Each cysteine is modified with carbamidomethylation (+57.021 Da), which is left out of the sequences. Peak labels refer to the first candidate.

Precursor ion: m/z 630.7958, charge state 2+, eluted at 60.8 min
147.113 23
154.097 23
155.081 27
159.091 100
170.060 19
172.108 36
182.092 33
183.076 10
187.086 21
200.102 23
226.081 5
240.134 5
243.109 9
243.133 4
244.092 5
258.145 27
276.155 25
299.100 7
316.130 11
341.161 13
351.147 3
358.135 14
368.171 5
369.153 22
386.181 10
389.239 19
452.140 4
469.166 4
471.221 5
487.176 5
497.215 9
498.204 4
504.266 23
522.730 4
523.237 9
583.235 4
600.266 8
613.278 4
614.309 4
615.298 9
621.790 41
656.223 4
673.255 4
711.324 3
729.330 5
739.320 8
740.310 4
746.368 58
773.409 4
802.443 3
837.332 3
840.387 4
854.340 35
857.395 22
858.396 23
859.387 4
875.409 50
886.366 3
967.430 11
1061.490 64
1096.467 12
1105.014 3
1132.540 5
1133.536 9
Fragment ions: y1 = 147.113; y2 = 276.155; y3 = 389.239; y4 = 504.266; y6 = 746.368; y7 = 875.409; y8 = 1061.490; b2 = 200.102; b3 = 386.181; y2-H2O = 258.145; y5-H2O = 614.309; y5-NH3 = 615.298; y7-H2O = 857.395; y8-NH3++ = 522.730; b2-H2O = 182.092; b2-NH3 = 183.076; b3-H2O = 368.171; b3-NH3 = 369.153; b4-H2O = 497.215; b4-NH3 = 498.204; b6-H2O = 739.320; b7-H2O = 854.340; b8-H2O = 967.430; b9-H2O = 1096.467; a2 = 172.108; precursor-H2O++ = 621.790; internal EN-H2O = 226.081; internal NQ = 243.109; internal IE = 243.133; internal EN = 244.092; internal WE = 316.130; internal NQD = 358.135; internal NQDI = 471.221; internal ENQD = 487.176; W immonium = 159.091; y7-H2O iso1 = 858.396
First choice: QAWENQDIEK
Match probability: 0.99
Modifications: none
Calculated mass: 1259.5782 Da
Error: -0.9 ppm
Backbone bonds with an ion: 7 of 9
Observed mass: 1259.577 Da

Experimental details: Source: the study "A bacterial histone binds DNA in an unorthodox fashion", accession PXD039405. Conditions of this sample: organism: Bdellovibrio bacteriovorus; material: cells; extract: whole cell extract; method: Q Exactive, HCD, 120 min gradient. The sample was digested using trypsin. Fragmentation: HCD.